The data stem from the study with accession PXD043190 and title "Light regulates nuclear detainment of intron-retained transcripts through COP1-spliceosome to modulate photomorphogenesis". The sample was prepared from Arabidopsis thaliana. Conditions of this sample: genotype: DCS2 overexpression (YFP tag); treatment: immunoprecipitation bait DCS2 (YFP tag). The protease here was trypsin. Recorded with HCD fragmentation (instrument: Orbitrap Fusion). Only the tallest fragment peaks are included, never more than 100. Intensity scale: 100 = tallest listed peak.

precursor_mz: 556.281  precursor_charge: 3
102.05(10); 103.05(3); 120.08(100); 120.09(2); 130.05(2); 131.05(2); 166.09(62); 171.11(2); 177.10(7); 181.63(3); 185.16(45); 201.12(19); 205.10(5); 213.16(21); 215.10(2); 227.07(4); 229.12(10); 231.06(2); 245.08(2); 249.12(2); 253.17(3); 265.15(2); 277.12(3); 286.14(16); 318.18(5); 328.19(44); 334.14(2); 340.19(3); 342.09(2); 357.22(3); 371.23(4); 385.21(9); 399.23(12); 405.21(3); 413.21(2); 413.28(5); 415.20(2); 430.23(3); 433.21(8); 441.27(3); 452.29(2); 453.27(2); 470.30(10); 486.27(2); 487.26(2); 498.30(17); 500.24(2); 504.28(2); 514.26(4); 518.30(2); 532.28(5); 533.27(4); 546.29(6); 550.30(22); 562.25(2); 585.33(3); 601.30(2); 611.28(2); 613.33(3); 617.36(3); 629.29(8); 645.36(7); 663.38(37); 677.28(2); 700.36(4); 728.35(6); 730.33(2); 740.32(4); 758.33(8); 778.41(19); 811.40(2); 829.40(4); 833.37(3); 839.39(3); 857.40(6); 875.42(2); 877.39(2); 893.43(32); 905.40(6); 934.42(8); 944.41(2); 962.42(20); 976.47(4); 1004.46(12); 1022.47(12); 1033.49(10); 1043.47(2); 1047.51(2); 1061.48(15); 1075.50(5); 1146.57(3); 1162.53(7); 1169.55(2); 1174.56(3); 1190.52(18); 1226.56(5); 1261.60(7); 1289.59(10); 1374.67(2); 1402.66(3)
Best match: LVDLGFEDDIREVF (confidence 0.99)
Modified residues: none; Explained intensity: 68%; Bonds covered: 11 of 13; Observed mass: 1665.821 Da; Cleavage: one end was not made by the enzyme; Residues the ladder does not order: L1-V2, R11-E12
Ion assignments:
* 166.09 = y1
* 265.15 = y2
* 550.30 = y4
* 663.38 = y5
* 778.41 = y6
* 893.43 = y7
* 1022.47 = y8
* 1169.55 = y9
* 1226.56 = y10
* 213.16 = b2
* 328.19 = b3
* 441.27 = b4
* 498.30 = b5
* 645.36 = b6
* 1004.46 = b9
* 1402.66 = b12
* 532.28 = y4-H2O
* 533.27 = y4-NH3
* 875.42 = y7-H2O
* 185.16 = a2
* 413.28 = a4
* 617.36 = a6
* 171.11 = int LG
* 177.10 = int GF-CO
* 201.12 = int DL-CO
* 205.10 = int GF
* 215.10 = int VD
* 227.07 = int ED-H2O
* 229.12 = int DL
* 231.06 = int DD
* 245.08 = int ED
* 249.12 = int FE-CO
* 277.12 = int FE
* 286.14 = int DLG
* 318.18 = int LGF
* 334.14 = int GFE
* 433.21 = int DLGF
* 500.24 = int DDIR
* 514.26 = int DIRE
* 102.05 = Imm-E
* 120.08 = Imm-F